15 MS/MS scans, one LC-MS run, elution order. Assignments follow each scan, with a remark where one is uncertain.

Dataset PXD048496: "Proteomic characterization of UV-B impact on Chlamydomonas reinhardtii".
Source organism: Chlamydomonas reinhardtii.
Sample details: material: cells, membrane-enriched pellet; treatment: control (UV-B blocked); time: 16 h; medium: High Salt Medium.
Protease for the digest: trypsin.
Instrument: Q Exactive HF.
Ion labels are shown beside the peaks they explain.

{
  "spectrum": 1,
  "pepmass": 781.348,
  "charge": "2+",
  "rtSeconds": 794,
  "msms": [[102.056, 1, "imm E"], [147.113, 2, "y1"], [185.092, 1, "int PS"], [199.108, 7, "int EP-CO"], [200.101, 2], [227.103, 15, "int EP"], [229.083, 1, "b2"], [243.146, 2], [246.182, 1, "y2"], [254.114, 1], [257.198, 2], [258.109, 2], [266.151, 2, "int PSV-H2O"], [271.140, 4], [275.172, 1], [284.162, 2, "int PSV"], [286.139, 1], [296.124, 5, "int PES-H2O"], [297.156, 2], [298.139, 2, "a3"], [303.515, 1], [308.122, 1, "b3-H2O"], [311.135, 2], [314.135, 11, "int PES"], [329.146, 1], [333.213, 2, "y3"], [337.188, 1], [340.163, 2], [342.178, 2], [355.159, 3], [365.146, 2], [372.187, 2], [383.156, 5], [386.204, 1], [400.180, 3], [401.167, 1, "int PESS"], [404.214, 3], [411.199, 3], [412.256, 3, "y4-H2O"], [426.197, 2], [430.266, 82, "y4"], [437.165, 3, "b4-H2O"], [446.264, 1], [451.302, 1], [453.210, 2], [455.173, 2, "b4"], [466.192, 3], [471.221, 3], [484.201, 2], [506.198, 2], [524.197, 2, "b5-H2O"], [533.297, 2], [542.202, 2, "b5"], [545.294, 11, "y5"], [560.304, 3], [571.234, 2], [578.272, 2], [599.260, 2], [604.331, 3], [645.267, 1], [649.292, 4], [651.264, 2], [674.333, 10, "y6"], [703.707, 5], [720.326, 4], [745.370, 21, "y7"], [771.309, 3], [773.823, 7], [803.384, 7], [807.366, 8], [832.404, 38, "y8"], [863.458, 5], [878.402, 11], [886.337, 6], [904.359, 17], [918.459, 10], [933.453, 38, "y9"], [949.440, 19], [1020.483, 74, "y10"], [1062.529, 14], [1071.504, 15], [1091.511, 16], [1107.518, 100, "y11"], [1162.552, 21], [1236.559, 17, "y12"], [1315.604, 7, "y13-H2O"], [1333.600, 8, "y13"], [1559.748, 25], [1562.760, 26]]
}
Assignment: (fo)-AEPESSTSAEDPSVK
Est. probability: 85%
Next best: none of these (15%)

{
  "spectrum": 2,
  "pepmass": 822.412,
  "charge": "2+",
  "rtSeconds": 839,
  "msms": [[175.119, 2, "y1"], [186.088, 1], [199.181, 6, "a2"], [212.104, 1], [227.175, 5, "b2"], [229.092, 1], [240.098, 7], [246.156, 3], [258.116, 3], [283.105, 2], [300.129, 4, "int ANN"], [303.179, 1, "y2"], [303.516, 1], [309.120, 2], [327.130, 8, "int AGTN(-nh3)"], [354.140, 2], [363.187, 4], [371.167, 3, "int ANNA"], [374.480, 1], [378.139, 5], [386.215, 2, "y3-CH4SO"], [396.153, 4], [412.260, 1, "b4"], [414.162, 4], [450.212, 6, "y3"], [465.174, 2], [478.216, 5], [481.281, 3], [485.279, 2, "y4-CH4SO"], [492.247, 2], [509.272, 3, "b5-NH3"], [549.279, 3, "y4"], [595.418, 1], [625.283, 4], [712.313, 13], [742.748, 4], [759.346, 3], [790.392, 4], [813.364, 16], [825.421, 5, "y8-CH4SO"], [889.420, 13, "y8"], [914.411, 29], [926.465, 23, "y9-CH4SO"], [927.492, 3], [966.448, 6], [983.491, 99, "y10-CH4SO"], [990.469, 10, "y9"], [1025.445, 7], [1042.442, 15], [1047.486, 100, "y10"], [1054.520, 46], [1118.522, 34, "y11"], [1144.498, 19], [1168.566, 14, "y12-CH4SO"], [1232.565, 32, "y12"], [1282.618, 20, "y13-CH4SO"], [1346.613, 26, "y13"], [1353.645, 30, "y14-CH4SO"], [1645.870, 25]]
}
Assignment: LIANNAGTN(-nh3)GSVVM(ox)QR
Est. probability: 70%
Next best: none of these (30%)

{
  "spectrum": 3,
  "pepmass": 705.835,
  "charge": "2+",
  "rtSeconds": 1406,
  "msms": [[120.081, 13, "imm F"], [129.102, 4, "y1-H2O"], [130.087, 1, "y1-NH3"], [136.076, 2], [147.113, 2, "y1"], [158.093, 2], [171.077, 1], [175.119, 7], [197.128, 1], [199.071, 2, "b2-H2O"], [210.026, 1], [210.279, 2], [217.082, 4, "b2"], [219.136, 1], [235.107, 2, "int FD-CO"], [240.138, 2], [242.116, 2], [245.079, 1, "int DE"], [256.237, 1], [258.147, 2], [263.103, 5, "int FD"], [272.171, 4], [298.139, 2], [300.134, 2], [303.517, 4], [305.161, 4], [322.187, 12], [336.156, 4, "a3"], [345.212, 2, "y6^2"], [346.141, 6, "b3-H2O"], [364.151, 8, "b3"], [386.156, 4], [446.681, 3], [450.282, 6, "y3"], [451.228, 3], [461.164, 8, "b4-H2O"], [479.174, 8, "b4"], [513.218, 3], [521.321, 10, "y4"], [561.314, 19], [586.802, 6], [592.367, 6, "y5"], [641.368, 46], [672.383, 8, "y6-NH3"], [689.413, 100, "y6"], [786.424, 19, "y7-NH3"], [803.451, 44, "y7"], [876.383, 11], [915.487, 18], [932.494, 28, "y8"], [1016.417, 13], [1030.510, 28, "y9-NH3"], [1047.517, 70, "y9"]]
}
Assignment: (fo)-STFDENPAAFRK
Est. probability: 90%

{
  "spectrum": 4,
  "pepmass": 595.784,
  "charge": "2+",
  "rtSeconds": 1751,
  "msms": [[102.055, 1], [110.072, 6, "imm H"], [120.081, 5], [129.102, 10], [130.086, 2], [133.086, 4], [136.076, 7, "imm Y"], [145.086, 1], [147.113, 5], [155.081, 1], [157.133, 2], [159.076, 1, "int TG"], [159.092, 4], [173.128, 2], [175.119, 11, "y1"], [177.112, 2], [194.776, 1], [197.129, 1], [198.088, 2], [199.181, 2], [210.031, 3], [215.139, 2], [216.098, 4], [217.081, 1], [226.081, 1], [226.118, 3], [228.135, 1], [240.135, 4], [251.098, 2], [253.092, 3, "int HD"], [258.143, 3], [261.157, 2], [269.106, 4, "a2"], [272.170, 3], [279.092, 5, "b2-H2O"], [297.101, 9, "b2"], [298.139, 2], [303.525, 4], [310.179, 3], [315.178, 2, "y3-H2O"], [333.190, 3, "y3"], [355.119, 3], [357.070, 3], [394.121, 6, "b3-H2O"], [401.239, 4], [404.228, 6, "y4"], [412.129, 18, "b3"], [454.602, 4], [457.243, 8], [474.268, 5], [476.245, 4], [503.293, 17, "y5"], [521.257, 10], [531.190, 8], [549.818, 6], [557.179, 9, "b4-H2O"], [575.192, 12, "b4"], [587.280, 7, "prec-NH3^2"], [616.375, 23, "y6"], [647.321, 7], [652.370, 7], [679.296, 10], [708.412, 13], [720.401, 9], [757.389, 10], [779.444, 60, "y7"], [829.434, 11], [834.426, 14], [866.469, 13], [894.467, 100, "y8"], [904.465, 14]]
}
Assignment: (fo)-MHDYLVATGR
Est. probability: 85%
Next best: none of these (15%)

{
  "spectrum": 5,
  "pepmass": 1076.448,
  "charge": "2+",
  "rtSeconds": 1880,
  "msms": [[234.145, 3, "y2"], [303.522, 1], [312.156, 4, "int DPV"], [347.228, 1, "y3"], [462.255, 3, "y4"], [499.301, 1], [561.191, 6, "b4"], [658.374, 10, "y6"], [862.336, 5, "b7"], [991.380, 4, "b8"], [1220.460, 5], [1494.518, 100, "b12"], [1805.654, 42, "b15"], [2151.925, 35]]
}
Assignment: C(pyrocam)TC(cam)RPGFENNC(cam)DPVDISK
Est. probability: 40%
Next best: none of these (60%)

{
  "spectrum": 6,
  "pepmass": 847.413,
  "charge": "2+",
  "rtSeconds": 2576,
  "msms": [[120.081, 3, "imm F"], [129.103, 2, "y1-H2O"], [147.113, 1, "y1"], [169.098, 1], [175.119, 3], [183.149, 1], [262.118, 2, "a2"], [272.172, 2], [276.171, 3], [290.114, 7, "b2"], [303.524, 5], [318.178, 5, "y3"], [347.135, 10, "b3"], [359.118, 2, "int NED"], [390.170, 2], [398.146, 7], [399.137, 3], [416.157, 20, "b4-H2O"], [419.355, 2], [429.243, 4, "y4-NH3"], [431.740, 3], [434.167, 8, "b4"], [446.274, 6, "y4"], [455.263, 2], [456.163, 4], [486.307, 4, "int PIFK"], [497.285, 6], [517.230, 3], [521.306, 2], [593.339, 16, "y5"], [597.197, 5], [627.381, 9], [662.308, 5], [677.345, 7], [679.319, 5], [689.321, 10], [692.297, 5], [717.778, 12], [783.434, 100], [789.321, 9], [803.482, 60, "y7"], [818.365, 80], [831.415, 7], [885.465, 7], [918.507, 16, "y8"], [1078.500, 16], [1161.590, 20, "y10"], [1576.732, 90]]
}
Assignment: (fo)-NFGSVNEDPIFKGNK
Est. probability: 90%

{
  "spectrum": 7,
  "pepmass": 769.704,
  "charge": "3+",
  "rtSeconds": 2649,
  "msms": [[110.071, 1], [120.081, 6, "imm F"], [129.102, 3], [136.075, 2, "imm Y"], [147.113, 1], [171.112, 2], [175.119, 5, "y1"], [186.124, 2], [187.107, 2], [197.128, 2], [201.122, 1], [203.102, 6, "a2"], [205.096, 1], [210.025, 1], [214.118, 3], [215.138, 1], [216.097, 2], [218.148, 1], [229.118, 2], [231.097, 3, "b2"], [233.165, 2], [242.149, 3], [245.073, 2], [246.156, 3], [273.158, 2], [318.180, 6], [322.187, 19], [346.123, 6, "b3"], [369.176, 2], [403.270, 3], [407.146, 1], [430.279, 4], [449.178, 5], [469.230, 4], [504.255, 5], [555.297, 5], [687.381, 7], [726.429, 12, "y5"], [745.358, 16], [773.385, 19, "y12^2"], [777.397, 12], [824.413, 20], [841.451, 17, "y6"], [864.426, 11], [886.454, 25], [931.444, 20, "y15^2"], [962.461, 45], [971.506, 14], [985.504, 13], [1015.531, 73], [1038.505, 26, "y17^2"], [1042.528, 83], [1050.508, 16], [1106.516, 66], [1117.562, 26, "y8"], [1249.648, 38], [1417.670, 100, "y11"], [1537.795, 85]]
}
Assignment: TEDVTNTKGNEFEDYFLKR at M+1
Est. probability: 99%

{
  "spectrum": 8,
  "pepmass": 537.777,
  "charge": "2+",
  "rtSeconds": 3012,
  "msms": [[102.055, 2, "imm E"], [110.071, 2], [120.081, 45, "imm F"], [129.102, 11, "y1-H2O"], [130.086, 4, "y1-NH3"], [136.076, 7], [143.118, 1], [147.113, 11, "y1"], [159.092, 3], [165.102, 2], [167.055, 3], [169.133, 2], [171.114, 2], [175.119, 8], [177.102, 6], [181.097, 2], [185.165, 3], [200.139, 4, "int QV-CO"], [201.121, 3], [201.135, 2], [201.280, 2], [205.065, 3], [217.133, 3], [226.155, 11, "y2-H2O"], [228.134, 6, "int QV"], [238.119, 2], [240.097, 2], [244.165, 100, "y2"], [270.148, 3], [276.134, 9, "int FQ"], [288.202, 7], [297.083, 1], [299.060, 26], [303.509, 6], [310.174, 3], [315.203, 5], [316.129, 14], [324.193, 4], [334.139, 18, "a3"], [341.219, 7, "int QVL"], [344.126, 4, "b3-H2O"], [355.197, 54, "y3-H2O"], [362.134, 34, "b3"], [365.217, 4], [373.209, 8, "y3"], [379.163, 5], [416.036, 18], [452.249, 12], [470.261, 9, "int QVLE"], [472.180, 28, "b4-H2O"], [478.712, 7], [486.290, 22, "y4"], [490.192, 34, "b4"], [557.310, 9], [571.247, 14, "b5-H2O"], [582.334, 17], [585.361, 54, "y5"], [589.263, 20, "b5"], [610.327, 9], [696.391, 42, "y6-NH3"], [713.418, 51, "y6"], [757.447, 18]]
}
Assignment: (fo)-EGFQVLEPK
Est. probability: 85%
Next best: none of these (15%)

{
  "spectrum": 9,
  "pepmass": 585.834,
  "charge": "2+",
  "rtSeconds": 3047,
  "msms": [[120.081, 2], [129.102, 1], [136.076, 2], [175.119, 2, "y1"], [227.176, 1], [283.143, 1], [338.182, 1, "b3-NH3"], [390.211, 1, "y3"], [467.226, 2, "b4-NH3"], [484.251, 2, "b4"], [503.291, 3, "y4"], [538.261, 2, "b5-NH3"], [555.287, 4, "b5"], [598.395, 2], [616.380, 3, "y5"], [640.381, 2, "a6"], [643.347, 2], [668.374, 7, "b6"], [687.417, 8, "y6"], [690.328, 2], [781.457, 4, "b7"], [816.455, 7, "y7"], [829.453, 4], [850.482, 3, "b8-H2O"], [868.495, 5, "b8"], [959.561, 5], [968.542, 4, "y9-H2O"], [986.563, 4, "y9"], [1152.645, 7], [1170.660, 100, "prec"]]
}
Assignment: (fo)-RGLEAILSQR
Est. probability: 90%

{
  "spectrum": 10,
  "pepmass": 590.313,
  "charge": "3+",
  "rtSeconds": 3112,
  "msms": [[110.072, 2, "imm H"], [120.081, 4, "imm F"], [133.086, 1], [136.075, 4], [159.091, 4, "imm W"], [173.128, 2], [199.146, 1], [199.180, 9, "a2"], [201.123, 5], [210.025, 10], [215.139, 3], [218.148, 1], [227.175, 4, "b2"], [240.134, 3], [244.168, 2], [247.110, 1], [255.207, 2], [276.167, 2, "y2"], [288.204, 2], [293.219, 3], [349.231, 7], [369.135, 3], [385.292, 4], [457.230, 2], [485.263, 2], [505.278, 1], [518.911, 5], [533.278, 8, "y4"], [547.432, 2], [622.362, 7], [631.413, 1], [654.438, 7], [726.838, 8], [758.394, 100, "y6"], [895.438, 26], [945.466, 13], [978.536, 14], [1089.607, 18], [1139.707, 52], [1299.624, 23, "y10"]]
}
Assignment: LLLEFQEHPQAWTR at M+1
Est. probability: 85%
Next best: none of these (15%)

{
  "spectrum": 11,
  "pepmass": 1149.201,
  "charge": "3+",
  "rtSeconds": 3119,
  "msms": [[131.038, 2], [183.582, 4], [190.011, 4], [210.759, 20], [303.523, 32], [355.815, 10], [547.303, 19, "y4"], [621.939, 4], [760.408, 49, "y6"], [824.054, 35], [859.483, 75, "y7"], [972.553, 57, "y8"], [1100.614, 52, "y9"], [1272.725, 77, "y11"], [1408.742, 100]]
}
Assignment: GGADGAARPEGGEAEGEGDEEAGTTAQLVNVSWVR at M+3
Est. probability: 60%
Next best: none of these (40%)

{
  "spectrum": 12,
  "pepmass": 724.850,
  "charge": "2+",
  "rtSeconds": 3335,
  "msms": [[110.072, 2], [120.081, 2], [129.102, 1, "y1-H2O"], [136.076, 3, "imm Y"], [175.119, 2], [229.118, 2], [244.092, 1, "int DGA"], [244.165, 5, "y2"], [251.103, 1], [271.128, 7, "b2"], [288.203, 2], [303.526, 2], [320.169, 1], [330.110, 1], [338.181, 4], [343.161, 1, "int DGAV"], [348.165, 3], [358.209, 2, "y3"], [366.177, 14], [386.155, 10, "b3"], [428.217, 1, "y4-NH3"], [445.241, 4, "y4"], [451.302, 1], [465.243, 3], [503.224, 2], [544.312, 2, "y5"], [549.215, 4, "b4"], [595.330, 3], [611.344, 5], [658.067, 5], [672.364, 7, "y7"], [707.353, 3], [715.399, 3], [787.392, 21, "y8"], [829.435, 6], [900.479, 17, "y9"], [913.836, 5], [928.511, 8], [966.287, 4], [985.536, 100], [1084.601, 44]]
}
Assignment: (fo)-ELDYLDGAVSNPK
Est. probability: 90%

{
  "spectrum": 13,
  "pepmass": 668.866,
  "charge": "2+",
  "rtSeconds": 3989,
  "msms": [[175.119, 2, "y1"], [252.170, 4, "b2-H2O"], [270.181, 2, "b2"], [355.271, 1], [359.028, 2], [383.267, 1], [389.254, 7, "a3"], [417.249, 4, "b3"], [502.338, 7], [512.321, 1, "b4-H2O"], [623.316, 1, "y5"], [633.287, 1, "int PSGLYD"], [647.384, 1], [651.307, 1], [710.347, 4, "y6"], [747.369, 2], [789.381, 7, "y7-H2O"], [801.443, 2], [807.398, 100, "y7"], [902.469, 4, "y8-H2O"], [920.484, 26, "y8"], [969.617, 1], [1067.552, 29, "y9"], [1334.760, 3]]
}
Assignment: (fo)-KLFLPSGLYDR
Est. probability: 70%
Next best: K(fo)LFLPSGLYDR (20%)

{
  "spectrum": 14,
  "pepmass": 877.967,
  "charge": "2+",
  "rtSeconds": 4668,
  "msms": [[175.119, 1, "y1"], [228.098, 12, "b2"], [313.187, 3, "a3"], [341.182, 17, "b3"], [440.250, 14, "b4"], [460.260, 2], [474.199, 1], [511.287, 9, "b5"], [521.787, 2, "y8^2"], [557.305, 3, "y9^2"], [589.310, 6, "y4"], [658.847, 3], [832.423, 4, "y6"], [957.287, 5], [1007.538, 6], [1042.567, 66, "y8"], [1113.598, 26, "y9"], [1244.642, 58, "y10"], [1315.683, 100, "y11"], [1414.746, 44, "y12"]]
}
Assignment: (fo)-AQLVAMAPIKDEWVR
Est. probability: 85%
Next best: none of these (15%)

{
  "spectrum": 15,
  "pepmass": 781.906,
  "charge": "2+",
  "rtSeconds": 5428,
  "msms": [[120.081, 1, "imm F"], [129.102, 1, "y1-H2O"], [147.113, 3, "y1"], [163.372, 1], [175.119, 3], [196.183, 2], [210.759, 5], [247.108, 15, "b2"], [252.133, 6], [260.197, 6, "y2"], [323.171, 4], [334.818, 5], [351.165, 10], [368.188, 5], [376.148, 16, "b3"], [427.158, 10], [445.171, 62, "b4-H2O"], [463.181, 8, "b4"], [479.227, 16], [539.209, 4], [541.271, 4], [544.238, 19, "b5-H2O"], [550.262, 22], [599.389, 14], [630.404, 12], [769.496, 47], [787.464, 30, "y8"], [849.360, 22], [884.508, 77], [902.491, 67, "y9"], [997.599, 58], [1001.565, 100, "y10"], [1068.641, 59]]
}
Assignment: (fo)-FAESVVDGTAQAVLK
Est. probability: 90%